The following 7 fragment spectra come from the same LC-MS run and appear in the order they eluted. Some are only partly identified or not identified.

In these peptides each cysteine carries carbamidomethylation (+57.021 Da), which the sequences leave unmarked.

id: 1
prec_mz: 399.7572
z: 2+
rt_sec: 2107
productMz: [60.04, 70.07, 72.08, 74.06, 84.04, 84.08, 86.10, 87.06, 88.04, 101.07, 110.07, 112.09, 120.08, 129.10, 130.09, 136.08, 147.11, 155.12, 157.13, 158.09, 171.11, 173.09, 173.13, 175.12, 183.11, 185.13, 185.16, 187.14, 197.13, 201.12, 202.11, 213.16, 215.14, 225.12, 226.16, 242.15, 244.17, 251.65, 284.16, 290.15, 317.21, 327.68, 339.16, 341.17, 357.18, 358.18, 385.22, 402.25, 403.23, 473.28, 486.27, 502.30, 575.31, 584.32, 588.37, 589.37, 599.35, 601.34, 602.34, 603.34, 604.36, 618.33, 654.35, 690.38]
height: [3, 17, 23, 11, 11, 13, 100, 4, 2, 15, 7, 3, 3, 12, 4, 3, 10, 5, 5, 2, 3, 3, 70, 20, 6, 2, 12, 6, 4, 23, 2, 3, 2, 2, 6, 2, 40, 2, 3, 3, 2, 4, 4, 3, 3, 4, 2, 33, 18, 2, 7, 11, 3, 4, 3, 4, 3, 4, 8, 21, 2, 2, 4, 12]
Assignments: none made
Peptide candidates: not identified

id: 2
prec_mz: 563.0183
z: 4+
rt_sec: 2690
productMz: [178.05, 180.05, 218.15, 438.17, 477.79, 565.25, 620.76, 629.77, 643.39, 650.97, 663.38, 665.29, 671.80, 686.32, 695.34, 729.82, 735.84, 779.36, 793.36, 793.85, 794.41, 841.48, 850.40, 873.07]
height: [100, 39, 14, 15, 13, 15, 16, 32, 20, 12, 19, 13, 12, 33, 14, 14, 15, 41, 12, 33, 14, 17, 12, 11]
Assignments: none made
Peptide candidates: unknown

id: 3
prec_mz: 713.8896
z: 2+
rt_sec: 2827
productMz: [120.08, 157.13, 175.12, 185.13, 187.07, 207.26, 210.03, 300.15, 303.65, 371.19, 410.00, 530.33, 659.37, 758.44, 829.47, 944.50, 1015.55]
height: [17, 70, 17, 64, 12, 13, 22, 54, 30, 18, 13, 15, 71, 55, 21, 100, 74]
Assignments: none made
Peptide candidates: not identified

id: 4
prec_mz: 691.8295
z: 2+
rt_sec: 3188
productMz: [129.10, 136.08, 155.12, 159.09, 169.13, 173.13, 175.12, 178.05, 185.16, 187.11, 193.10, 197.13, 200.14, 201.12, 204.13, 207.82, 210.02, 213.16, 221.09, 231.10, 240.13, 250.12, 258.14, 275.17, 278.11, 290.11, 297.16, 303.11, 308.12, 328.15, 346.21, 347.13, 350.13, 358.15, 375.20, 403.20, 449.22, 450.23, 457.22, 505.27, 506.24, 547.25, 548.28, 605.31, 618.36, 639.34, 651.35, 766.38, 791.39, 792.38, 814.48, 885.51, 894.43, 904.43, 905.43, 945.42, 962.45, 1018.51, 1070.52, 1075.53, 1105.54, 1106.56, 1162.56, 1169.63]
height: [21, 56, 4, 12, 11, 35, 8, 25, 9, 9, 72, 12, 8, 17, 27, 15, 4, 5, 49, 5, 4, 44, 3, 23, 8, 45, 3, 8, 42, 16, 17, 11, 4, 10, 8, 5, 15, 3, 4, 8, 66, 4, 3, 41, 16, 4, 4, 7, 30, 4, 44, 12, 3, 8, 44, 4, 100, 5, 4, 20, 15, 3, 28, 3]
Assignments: none made
Peptide candidates: unidentified

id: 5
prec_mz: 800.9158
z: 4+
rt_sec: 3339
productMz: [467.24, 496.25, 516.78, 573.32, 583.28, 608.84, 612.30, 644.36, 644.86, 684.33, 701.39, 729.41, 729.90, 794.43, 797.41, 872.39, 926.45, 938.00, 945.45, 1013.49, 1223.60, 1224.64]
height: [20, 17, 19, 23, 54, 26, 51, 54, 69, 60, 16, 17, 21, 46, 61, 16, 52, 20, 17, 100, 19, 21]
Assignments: none made
Peptide candidates: no reliable match

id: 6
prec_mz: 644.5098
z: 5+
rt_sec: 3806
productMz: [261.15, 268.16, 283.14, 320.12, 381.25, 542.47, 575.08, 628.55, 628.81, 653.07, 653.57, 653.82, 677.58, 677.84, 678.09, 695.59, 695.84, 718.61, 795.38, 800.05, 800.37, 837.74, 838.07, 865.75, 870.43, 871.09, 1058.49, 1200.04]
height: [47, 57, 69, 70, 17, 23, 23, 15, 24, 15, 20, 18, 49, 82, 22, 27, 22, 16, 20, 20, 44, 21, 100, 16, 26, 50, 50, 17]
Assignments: none made
Peptide candidates: unknown

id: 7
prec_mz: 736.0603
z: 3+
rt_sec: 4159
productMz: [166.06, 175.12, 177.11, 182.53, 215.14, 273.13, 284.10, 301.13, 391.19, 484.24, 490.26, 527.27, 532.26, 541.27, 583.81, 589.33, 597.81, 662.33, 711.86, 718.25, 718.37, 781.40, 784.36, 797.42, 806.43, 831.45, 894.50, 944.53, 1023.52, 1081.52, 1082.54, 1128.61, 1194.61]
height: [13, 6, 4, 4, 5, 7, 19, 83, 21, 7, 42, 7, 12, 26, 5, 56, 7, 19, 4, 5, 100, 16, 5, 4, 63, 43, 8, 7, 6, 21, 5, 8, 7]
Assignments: none made
Peptide candidates: unidentified

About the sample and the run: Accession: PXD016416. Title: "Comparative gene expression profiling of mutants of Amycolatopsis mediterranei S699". The sample was obtained from Amycolatopsis mediterranei S699. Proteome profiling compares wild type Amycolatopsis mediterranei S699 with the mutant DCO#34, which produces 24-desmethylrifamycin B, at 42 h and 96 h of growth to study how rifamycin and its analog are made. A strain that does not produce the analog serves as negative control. The sample: material: cells. Proteins were proteolysed with trypsin. Instrument of acquisition: Q Exactive.